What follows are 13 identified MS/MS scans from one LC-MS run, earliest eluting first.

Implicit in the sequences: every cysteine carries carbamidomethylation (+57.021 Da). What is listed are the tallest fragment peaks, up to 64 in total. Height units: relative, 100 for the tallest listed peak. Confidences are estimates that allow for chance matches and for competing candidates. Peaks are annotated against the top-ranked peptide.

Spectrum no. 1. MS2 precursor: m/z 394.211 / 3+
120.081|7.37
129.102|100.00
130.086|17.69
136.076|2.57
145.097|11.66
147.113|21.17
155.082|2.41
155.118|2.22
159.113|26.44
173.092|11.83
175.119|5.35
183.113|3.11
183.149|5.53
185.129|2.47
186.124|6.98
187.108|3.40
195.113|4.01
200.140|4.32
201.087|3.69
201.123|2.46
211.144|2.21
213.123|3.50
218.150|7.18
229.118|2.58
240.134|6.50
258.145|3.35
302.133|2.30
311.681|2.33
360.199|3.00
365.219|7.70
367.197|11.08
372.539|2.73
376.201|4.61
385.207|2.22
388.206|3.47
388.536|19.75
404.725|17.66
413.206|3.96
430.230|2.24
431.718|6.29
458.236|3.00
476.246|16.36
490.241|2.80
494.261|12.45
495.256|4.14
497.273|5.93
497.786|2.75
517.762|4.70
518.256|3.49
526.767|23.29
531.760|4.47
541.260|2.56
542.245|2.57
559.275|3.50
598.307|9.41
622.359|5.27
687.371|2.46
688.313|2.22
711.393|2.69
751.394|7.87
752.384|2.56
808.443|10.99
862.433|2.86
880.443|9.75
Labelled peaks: y1 +K at 147.113 | y2 +A at 218.150 | y3 +F at 365.219 | y3²⁺ at 183.113 | y4 +E at 494.261 | y5 +K at 622.359 | y5²⁺ at 311.681 | y6 +E at 751.394 | y6²⁺ at 376.201 | y7 +E at 880.443 | y8²⁺ +A at 476.246 | y9²⁺ +T at 526.767 | b4 at 430.230 | b5 +E at 559.275 | b6 +K at 687.371 | b9²⁺ +EFA at 517.762 | y1-H2O at 129.102 | y1-NH3 at 130.086 | y2-H2O at 200.140 | y2-NH3 at 201.123 | y6-H2O²⁺ at 367.197 | y7-H2O at 862.433 | y7-H2O²⁺ at 431.718 | y9-NH3²⁺ at 518.256 | b2-NH3 at 213.123 | b4-NH3 at 413.206 | b5-H2O at 541.260 | b5-NH3 at 542.245 | prec-H2O³⁺ at 388.206 | prec-NH3³⁺ at 388.536 | TA-CO internal at 145.097 | TA-H2O internal at 155.082 | TA internal at 173.092 | AE internal at 201.087 | EK-H2O internal at 240.134 | EK internal at 258.145 | TAE internal at 302.133 | F immonium at 120.081
ID: KTAEEKEFAK
P(correct): 0.99
Elemental formula: C52H85N13O18
Cleavages seen: 9 of 9
Precursor neutral mass: 1179.611 Da

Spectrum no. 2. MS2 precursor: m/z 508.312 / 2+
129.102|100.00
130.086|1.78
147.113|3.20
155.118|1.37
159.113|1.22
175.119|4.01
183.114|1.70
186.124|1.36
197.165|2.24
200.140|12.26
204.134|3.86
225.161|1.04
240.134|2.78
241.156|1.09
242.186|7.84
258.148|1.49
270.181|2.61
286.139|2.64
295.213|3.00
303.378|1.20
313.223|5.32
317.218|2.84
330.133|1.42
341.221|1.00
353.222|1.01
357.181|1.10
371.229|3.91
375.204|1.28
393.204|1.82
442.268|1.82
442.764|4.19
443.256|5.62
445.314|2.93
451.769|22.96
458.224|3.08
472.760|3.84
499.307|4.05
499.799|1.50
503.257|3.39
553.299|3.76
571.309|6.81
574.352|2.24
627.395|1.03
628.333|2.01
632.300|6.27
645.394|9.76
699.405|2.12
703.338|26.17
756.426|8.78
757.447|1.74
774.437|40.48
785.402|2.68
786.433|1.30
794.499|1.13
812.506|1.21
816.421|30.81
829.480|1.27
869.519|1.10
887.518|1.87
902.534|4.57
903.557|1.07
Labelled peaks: y1 +K at 147.113 | y2 +G at 204.134 | y3 +I at 317.218 | y4 +K at 445.314 | y5 +E at 574.352 | y6 +A at 645.394 | y7 +E at 774.437 | y8 +K at 902.534 | y8²⁺ at 451.769 | b2 +IK at 242.186 | b3 +E at 371.229 | b4 +A at 442.268 | b5 +E at 571.309 | b6 +K at 699.405 | y1-H2O at 129.102 | y1-NH3 at 130.086 | y2-H2O at 186.124 | y7-H2O at 756.426 | y8-H2O²⁺ at 442.764 | y8-NH3²⁺ at 443.256 | b2-NH3 at 225.161 | b3-H2O at 353.222 | b5-H2O at 553.299 | prec-H2O²⁺ at 499.307 | prec-NH3²⁺ at 499.799 | EAE internal at 330.133 | KEAE internal at 458.224
ID: IKEAEKIGK
P(correct): 0.99
Elemental formula: C45H82N12O14
Cleavages seen: 8 of 8
Precursor neutral mass: 1014.609 Da

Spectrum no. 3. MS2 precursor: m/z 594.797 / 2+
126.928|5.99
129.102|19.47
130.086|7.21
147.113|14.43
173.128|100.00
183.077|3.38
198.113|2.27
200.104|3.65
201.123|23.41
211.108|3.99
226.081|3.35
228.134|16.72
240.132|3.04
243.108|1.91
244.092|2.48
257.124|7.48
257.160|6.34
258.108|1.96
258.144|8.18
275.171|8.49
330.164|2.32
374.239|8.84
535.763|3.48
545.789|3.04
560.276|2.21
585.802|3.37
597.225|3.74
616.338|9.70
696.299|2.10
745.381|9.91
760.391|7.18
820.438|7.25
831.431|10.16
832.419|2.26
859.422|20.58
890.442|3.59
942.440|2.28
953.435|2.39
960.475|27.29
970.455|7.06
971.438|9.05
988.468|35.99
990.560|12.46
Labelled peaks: y1 +K at 147.113 | y2 +Q at 275.171 | y3 +V at 374.239 | y5 +NQ at 616.338 | y6 +E at 745.381 | y7 +N at 859.422 | y8 +E at 988.468 | b2 +SI at 201.123 | b3 +E at 330.164 | y1-H2O at 129.102 | y1-NH3 at 130.086 | y2-H2O at 257.160 | y2-NH3 at 258.144 | y8-H2O at 970.455 | y8-NH3 at 971.438 | a2 at 173.128 | EN-H2O internal at 226.081 | QV internal at 228.134 | NQ internal at 243.108 | EN internal at 244.092
ID: SIENENQVQK
P(correct): 0.99
Elemental formula: C48H81N15O20
Cleavages seen: 7 of 9
Precursor neutral mass: 1187.579 Da

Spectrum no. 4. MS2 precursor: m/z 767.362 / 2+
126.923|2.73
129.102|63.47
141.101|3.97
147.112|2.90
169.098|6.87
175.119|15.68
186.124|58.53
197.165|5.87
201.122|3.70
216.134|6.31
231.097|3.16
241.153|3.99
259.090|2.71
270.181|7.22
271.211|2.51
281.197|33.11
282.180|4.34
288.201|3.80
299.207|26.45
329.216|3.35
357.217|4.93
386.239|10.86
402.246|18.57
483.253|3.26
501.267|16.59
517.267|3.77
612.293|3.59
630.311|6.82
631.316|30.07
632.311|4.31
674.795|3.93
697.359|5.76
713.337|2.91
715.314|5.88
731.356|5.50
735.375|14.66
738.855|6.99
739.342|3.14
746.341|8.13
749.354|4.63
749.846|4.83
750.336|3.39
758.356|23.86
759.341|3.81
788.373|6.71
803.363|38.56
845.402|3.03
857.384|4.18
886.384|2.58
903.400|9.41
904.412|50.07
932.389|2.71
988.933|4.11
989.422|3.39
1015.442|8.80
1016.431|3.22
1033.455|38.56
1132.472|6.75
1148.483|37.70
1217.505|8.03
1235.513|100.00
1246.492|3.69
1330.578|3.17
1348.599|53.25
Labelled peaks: y1 +R at 175.119 | y2 +I at 288.201 | y3 +N at 402.246 | y4 +D at 517.267 | y5 +N at 631.316 | y6 +D at 746.341 | y7 +G at 803.363 | y8 +T at 904.412 | y9 +E at 1033.455 | y10 +D at 1148.483 | y11 +S at 1235.513 | y12 +L at 1348.599 | y12²⁺ at 674.795 | y13²⁺ +K at 738.855 | b2 +GK at 186.124 | b3 +L at 299.207 | b4 +S at 386.239 | b5 +D at 501.267 | b6 +E at 630.311 | b7 +T at 731.356 | b8 +G at 788.373 | b9 +D at 903.400 | b11 +ND at 1132.472 | y9-H2O at 1015.442 | y9-NH3 at 1016.431 | y11-H2O at 1217.505 | y12-H2O at 1330.578 | b2-NH3 at 169.098 | b3-H2O at 281.197 | b3-NH3 at 282.180 | b5-H2O at 483.253 | b6-H2O at 612.293 | b9-NH3 at 886.384 | a3 at 271.211 | prec-H2O²⁺ at 758.356 | LS internal at 201.122 | ET internal at 231.097 | KLS internal at 329.216
ID: GKLSDETGDNDNIR
P(correct): 0.99
Elemental formula: C60H100N20O27
Cleavages seen: 13 of 13
Precursor neutral mass: 1532.709 Da

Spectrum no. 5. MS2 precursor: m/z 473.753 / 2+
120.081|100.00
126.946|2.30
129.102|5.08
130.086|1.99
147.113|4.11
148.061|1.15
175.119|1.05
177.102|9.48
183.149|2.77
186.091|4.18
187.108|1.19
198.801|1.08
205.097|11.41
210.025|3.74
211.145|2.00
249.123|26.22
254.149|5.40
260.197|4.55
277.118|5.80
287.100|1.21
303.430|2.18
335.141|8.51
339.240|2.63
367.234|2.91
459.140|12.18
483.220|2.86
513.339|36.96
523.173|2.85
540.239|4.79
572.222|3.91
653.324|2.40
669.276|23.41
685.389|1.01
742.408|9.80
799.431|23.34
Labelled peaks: y1 +K at 147.113 | y2 +L at 260.197 | y5 +PGV at 513.339 | y7 +GD at 685.389 | y8 +G at 742.408 | y9 +G at 799.431 | b2 +FG at 205.097 | y1-H2O at 129.102 | y1-NH3 at 130.086 | a2 at 177.102 | PGV internal at 254.149 | GGGD internal at 287.100 | PGVL internal at 367.234 | F immonium at 120.081
ID: FGGGDPGVLK
P(correct): 0.99
Elemental formula: C43H67N11O13
Cleavages seen: 6 of 9
Precursor neutral mass: 945.491 Da

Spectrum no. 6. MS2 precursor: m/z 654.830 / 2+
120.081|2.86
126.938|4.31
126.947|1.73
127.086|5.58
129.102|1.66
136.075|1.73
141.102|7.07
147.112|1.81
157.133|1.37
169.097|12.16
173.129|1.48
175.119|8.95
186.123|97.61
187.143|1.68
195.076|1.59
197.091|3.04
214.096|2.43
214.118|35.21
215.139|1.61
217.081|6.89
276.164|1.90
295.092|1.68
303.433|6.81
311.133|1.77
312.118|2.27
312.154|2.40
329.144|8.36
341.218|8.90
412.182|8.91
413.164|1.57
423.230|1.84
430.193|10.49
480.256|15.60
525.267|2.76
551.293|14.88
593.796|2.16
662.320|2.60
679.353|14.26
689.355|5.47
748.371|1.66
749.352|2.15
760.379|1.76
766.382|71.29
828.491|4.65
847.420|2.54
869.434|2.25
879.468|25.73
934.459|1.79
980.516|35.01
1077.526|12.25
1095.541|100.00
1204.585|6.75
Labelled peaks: y1 +R at 175.119 | y2 +T at 276.164 | y3 +F at 423.230 | y4 +G at 480.256 | y5 +A at 551.293 | y6 +Q at 679.353 | y7 +S at 766.382 | y8 +L at 879.468 | y9 +T at 980.516 | y10 +D at 1095.541 | b2 +NV at 214.118 | b3 +D at 329.144 | b4 +T at 430.193 | y6-NH3 at 662.320 | y7-H2O at 748.371 | y7-NH3 at 749.352 | y10-H2O at 1077.526 | b2-NH3 at 197.091 | b3-H2O at 311.133 | b3-NH3 at 312.118 | b4-H2O at 412.182 | b4-NH3 at 413.164 | b5-H2O at 525.267 | a2 at 186.123 | TL-CO internal at 187.143 | TL internal at 215.139 | DT internal at 217.081 | F immonium at 120.081
ID: NVDTLSQAGFTR
P(correct): 0.99
Elemental formula: C55H89N17O20
Cleavages seen: 10 of 11
Precursor neutral mass: 1307.645 Da

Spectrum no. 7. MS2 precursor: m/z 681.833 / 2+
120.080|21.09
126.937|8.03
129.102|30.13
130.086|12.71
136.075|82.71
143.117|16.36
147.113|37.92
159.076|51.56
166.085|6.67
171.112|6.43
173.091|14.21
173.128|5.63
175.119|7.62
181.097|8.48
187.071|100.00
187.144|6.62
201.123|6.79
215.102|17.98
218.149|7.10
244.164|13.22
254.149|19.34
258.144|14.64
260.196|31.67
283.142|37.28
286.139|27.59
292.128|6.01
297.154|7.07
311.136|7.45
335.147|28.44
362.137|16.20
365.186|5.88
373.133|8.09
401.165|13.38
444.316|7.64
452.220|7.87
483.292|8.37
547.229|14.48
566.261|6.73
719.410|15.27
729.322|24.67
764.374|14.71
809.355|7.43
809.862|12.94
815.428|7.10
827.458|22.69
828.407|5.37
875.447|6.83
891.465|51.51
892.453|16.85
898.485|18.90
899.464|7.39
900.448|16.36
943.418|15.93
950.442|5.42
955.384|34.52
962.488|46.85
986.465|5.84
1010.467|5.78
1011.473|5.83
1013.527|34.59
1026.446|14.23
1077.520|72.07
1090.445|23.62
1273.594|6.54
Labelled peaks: y1 +K at 147.113 | y2 +L at 260.196 | y4 +AI at 444.316 | y6 +M(+15.99)Q at 719.410 | y8 +GD at 891.465 | y9 +A at 962.488 | y10 +D at 1077.520 | b2 +DA at 187.071 | b3 +V at 286.139 | b4 +D at 401.165 | y1-H2O at 129.102 | y1-NH3 at 130.086 | y8-CH4SO at 827.458 | y10-CH4SO at 1013.527 | a2 at 159.076 | a3 at 258.144
ID: DAVDAGDM(+15.99)QAILK
P(correct): 0.99
Elemental formula: C56H95N15O22S
Cleavages seen: 8 of 12
Precursor neutral mass: 1361.651 Da

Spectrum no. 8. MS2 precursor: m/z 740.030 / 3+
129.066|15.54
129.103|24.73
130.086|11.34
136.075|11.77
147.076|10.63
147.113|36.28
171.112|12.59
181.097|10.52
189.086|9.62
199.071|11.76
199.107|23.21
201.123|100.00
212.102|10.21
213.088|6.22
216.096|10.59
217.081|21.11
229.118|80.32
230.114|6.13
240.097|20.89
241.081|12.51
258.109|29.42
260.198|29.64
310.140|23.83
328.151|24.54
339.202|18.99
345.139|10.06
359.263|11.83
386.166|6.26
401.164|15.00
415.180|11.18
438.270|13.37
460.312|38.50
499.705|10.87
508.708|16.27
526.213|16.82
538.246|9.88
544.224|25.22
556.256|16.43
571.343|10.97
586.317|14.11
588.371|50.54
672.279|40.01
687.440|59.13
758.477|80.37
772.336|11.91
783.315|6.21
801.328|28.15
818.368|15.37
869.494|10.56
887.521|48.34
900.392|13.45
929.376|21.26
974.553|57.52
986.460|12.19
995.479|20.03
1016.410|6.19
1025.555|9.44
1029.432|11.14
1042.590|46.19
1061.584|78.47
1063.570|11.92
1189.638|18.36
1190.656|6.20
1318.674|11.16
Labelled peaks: y1 +K at 147.113 | y2 +L at 260.198 | y3 +V at 359.263 | y4 +T at 460.312 | y5 +Q at 588.371 | y6 +V at 687.440 | y7 +A at 758.477 | y8 +E at 887.521 | y9 +S at 974.553 | y10 +S at 1061.584 | y11 +Q at 1189.638 | y12 +E at 1318.674 | y18²⁺ at 995.479 | b2 +VE at 229.118 | b5 +PTE at 556.256 | b7 +SE at 772.336 | b8 +Q at 900.392 | b9 +E at 1029.432 | y1-H2O at 129.103 | y1-NH3 at 130.086 | y5-NH3 at 571.343 | y11-H2O²⁺ at 586.317 | b5-H2O at 538.246 | a2 at 201.123 | AV internal at 171.112 | PT-H2O internal at 181.097 | ES-CO internal at 189.086 | ES-H2O internal at 199.071 | PT internal at 199.107 | QT-H2O internal at 212.102 | QS internal at 216.096 | ES internal at 217.081 | QT internal at 230.114 | EQ-H2O internal at 240.097 | EQ internal at 258.109 | EPT-H2O internal at 310.140 | EPT internal at 328.151 | SEQ internal at 345.139 | QEQ internal at 386.166 | PTES internal at 415.180 | PTESE internal at 544.224 | PTESEQ internal at 672.279
ID: VEPTESEQEQSSEAVQTVLK
P(correct): 0.99
Elemental formula: C92H152N24O39
Cleavages seen: 15 of 19
Precursor neutral mass: 2217.068 Da

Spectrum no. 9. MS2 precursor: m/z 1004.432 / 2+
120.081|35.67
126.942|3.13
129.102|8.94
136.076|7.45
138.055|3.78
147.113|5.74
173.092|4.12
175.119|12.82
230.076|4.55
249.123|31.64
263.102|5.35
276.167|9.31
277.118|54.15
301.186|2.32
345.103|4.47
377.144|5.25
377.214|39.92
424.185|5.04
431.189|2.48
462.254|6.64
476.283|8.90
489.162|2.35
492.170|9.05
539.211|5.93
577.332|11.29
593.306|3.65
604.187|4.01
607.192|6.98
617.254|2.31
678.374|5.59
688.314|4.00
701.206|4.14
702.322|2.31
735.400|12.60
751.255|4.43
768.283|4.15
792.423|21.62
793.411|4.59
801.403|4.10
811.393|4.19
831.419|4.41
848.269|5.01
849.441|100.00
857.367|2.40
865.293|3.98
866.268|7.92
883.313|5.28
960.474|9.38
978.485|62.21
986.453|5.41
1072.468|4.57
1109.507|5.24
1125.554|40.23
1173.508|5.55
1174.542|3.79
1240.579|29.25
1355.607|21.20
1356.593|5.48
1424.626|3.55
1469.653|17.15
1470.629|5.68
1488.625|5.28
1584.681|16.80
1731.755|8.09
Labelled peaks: y1 +K at 147.113 | y4 +SEV at 462.254 | y6 +WY at 811.393 | y8 +NM(+15.99) at 1072.468 | y9 +T at 1173.508 | y12 +DEA at 1488.625 | y15 +TAA at 1731.755 | b2 +FE at 277.118 | y1-H2O at 129.102 | y11-H2O at 1355.607 | y11-NH3 at 1356.593 | y12-CH4SO at 1424.626 | y12-H2O at 1470.629 | y15-H2O²⁺ at 857.367 | b4-H2O at 431.189 | b6-H2O at 617.254 | a2 at 249.123 | F immonium at 120.081 | Y immonium at 136.076
ID: FETAADEATNM(+15.99)WYSEVK
P(correct): 0.90
Elemental formula: C88H126N20O32S
Cleavages seen: 7 of 16
Precursor neutral mass: 2006.849 Da

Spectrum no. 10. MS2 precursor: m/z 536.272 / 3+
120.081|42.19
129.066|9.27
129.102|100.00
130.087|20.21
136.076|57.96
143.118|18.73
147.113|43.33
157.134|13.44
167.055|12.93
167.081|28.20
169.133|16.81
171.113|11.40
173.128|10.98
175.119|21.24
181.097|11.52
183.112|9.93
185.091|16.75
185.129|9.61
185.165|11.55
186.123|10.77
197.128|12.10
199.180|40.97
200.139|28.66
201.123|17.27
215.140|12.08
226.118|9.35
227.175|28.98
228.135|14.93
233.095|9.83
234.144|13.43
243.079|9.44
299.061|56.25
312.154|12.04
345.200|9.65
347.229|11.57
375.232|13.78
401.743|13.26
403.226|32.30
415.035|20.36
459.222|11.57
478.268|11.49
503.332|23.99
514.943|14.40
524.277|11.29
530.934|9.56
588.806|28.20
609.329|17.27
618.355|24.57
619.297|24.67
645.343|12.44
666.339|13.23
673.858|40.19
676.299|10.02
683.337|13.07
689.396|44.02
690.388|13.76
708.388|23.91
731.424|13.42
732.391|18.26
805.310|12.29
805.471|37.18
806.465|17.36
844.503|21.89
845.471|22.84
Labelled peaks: y1 +R at 175.119 | y3 +LS at 375.232 | y4 +K at 503.332 | y5 +D at 618.355 | y6 +A at 689.396 | y6²⁺ at 345.200 | y7²⁺ +I at 401.743 | y12²⁺ at 666.339 | b6 at 676.299 | prec-CH4SO³⁺ at 514.943
ID: KM(+15.99)EAAEEIADKLSR
P(correct): 0.90
Elemental formula: C66H115N19O25S
Cleavages seen: 8 of 13
Precursor neutral mass: 1605.794 Da

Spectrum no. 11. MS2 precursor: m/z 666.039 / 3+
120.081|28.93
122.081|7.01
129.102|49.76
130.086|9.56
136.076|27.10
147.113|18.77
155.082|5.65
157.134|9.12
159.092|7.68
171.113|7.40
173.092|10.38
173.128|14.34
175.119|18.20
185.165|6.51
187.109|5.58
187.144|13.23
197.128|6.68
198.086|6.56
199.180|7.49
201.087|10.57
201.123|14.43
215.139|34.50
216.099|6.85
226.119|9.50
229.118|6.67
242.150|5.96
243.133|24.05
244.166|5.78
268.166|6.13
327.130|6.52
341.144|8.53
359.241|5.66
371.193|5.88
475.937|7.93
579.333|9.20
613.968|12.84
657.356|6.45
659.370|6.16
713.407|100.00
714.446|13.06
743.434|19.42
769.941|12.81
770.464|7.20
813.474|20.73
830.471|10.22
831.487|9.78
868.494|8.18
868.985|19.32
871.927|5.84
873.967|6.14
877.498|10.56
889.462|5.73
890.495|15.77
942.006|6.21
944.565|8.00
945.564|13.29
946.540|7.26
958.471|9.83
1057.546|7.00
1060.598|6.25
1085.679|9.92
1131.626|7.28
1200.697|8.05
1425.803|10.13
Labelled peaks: y1 +R at 175.119 | y3 +AI at 359.241 | y6 +ELI at 714.446 | y10 at 1085.679 | y11 +D at 1200.697 | y13 +PQ at 1425.803 | y13²⁺ at 713.407 | y14²⁺ +L at 769.941 | y15²⁺ +S at 813.474 | y16²⁺ +Q at 877.498 | y17²⁺ +E at 942.006 | b2 +IE at 243.133 | b3 +Q at 371.193 | y16-H2O²⁺ at 868.494 | y16-NH3²⁺ at 868.985 | a2 at 215.139 | PQD internal at 341.144
ID: IEQSLPQDGSKVELIAIR
P(correct): 0.99
Elemental formula: C87H150N24O29
Cleavages seen: 10 of 17
Precursor neutral mass: 1995.095 Da

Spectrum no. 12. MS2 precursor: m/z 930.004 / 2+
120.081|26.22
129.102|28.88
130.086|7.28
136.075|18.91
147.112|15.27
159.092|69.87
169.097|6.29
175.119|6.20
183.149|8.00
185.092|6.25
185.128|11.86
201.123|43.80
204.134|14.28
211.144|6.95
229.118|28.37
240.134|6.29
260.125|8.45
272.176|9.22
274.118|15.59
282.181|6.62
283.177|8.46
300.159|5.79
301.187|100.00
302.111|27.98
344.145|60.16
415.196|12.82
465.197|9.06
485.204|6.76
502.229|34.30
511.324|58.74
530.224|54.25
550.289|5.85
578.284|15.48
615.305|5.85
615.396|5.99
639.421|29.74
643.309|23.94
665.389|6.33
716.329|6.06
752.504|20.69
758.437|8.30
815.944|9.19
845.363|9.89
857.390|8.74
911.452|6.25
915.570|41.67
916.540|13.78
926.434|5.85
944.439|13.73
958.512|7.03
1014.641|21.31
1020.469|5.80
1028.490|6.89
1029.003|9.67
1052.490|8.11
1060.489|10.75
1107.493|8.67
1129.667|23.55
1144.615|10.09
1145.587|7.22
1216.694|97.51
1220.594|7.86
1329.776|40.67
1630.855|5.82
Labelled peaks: y1 +K at 147.112 | y2 +G at 204.134 | y3 +P at 301.187 | y5 +PL at 511.324 | y6 +K at 639.421 | y7 +L at 752.504 | y8 +Y at 915.570 | y9 +V at 1014.641 | y10 +D at 1129.667 | y11 +S at 1216.694 | y12 +L at 1329.776 | y12²⁺ at 665.389 | y13²⁺ +W at 758.437 | y14²⁺ +D at 815.944 | b2 +DI at 229.118 | b3 +D at 344.145 | b4 +W at 530.224 | b5 +L at 643.309 | b7 +SD at 845.363 | b8 +V at 944.439 | b9 +Y at 1107.493 | b10 +L at 1220.594 | y1-H2O at 129.102 | y1-NH3 at 130.086 | y3-H2O at 283.177 | b8-H2O at 926.434 | a2 at 201.123 | a4 at 502.229 | PL-CO internal at 183.149 | PL internal at 211.144 | DW-CO internal at 274.118 | DW internal at 302.111 | IDW internal at 415.196 | SDVY internal at 465.197 | Y immonium at 136.075 | W immonium at 159.092
ID: DIDWLSDVYLKPLPGK
P(correct): 0.99
Elemental formula: C88H135N19O25
Cleavages seen: 13 of 15
Precursor neutral mass: 1857.993 Da

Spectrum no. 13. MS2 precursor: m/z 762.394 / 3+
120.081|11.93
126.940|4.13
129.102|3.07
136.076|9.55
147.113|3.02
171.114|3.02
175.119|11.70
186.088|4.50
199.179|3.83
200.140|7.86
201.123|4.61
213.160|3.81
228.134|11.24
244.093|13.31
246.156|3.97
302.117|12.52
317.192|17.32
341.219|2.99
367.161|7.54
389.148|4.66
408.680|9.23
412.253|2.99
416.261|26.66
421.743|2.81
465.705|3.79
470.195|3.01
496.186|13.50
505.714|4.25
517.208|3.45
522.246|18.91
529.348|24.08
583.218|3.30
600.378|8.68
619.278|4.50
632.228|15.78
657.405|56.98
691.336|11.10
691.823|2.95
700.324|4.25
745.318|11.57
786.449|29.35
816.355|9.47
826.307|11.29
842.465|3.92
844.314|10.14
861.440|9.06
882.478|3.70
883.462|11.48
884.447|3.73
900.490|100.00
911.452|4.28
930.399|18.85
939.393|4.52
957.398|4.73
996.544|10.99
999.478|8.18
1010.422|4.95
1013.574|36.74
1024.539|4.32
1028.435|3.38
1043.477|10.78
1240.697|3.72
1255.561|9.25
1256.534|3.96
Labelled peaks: y1 +R at 175.119 | y2 +A at 246.156 | y3 +A at 317.192 | y4 +V at 416.261 | y5 +I at 529.348 | y6 +A at 600.378 | y7 +G at 657.405 | y8 +E at 786.449 | y9 +N at 900.490 | y10 +L at 1013.574 | y12 +NL at 1240.697 | y9-H2O at 882.478 | y9-NH3 at 883.462 | y10-NH3 at 996.544 | b4-NH3 at 367.161 | b9-NH3 at 844.314 | b10-NH3 at 957.398 | b11-NH3 at 1028.435 | b13-NH3 at 1255.561 | VA internal at 171.114 | AN internal at 186.088 | NL-CO internal at 200.140 | IV internal at 213.160 | NL internal at 228.134 | NE internal at 244.093 | PGM(+15.99) internal at 302.117 | NLL internal at 341.219 | PGM(+15.99)S internal at 389.148 | LANL internal at 412.253 | PGM(+15.99)SGA internal at 517.208
ID: QTPGM(+15.99)SGADLANLLNEGAIVAAR
P(correct): 0.99
Elemental formula: C95H161N29O34S
Cleavages seen: 11 of 22
Precursor neutral mass: 2284.160 Da

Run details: For digestion, trypsin was used. These are HCD spectra.